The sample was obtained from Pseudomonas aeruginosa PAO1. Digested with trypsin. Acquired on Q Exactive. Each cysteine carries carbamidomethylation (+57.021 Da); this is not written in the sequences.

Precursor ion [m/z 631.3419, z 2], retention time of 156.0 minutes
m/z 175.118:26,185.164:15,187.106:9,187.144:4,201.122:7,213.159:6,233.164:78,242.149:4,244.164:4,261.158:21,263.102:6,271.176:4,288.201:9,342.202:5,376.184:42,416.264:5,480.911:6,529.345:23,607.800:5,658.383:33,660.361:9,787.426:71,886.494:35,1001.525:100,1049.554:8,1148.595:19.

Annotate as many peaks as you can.
y1 175.118
y2 288.201
y3 416.264
y4 529.345
y5 658.383
y6 787.426
y7 886.494
y8 1001.525
y9 1148.595
b2 261.158
b3 376.184
y2-NH3 271.176
a2 233.164
internal-LQ 242.149
internal-FD 263.102

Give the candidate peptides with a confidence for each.
LFDVEELQLR, probability 0.99

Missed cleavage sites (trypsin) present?
None.

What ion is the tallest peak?
The ion y8 accounts for m/z 1001.525: the last 8 residues (DVEELQLR), charge 1+.